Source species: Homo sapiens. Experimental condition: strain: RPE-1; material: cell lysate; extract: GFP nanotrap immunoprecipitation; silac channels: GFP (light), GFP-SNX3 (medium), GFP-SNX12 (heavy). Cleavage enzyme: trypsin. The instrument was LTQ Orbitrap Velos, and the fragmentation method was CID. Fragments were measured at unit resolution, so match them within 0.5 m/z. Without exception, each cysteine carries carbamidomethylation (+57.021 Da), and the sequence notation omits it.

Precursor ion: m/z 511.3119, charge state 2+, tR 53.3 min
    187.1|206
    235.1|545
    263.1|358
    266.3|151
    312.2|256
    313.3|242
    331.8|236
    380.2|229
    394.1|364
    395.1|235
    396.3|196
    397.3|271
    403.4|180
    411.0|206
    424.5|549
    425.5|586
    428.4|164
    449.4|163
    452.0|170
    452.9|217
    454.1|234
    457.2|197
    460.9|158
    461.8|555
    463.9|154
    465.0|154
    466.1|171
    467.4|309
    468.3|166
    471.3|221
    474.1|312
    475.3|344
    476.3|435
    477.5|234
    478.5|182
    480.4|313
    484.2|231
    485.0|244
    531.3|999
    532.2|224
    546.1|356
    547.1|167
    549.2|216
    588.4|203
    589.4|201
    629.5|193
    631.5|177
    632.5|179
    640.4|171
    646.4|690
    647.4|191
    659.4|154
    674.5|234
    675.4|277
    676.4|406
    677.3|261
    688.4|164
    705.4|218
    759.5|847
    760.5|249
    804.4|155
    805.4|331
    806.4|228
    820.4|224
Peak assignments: 531.3 = y4; 266.3 = y4++; 646.4 = y5 +D; 759.5 = y6 +I; 380.2 = y6++; 461.8 = y7++ +Y; 263.1 = b2 +VY; 588.4 = b5 +IDP; 820.4 = b7-NH3; 235.1 = a2; 532.2 = y4 13C; 647.4 = y5 13C; 760.5 = y6 13C
Interpretation: VYIDPLK(+8.01)R(+10.01)
Estimated confidence: 98%
Molecular formula: C35[13C]12H78N6[15N]6O12 | Theoretical neutral mass: 1020.6087 Da | Intensity explained: 31% | Bond coverage: 5 of 7 | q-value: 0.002 | Source protein: Procollagen-lysine,2-oxoglutarate 5-dioxygenase 2 (PLOD2, O00469) | Measured neutral mass: 1020.609 Da | Order taken from the database: L6-R8